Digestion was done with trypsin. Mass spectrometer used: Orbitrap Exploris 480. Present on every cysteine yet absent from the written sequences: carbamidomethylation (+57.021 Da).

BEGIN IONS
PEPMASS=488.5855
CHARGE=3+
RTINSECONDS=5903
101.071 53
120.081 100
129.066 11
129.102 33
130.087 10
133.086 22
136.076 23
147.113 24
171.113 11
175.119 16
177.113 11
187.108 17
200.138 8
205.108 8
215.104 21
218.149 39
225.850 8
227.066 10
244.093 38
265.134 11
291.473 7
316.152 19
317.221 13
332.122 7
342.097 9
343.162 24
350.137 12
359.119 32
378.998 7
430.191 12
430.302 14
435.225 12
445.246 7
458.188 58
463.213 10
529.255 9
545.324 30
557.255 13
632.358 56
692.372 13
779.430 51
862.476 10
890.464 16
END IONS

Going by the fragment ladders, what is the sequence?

The precursor is at m/z 488.5855, its charge is 3+, and its neutral mass is 1462.735 Da.

y series, reading in from the C-terminus, initial value water plus a proton (19.018):
y1 147.113: +128.095 = K
y2 218.149: +71.036 = A
y3 317.221: +99.072 = V
y4 430.302: +113.081 = L/I
y5 545.324: +115.022 = D
y6 632.358: +87.034 = S
y7 779.430: +147.072 = F
Taking the last y ion from MH+ leaves 684.31 = residues not identified by this step

The b ladder begins at 1.007 (a proton) and is read from the N-terminus:
b2 215.104: +214.097 = a gap that could be D + V
b3 343.162: +128.058 = Q
b4 458.188: +115.026 = D
b5 557.255: +99.067 = V

Joining the ladders at b 557.255 and y 779.430: 128.06 = Q

The steps fix {214.097}QDVQFSDLVAK, where a mass stands for residues that they leave open. L is written for L/I.

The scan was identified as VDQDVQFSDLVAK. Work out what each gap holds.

VD accounts for the 214.097 gap (calc. 214.095).
The whole peptide comes to 1462.730 Da, against 1462.735 measured.

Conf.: 0.99
Peak assignments: immonium F (120.081), b4+ (458.188), y6+ (632.358), immonium Q (101.071), y7+ (779.430), y2+ (218.149), int DQ (244.093), y1-H2O+ (129.102), int DQD (359.119), y5+ (545.324), b3+ (343.162), y1+ (147.113), b2+ (215.104), int SDL (316.152), a2+ (187.108), y8-NH3+ (890.464), y4+ (430.302), y3+ (317.221), b5+ (557.255), a4+ (430.191), int FSD (350.137), int VA (171.113), y1-NH3+ (130.087), y2-H2O+ (200.138), y8-H2O++ (445.246), int FSD-H2O (332.122)